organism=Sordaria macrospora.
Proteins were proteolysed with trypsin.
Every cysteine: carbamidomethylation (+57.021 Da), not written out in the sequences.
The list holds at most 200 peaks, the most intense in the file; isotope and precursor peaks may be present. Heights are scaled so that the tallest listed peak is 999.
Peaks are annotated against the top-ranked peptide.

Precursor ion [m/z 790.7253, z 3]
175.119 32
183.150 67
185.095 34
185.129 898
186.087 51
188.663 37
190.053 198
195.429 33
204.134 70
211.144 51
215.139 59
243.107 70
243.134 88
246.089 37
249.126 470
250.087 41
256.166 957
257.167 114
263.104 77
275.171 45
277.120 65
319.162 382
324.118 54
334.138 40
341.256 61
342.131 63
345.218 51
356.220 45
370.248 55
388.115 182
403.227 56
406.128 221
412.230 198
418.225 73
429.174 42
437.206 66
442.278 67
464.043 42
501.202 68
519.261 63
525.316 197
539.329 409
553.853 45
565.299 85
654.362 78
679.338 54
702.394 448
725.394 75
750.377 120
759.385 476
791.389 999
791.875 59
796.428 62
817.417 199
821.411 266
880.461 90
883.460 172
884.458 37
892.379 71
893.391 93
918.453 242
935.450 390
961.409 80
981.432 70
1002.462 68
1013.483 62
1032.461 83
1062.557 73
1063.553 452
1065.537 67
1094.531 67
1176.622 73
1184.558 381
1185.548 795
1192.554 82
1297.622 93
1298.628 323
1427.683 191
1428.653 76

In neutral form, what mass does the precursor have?
(m/z − 1.00728) × 3 = 2369.154 Da.

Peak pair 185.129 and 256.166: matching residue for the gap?
The gap is 71.037, which matches alanine (A), residue mass 71.037.

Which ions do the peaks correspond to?
* 185.129 = b2
* 256.166 = b3
* 257.167 = b3 13C
* 275.171 = y2
* 334.138 = int FDA
* 412.230 = y3
* 429.174 = int DANQ
* 525.316 = y4
* 654.362 = y5
* 725.394 = y6
* 796.428 = y7
* 883.460 = y8
* 884.458 = y8 13C
* 1184.558 = y11
* 1297.622 = y12

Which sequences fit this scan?
AIAIFDANQELGDESAAELHQK (high)

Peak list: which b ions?
b2 and b3.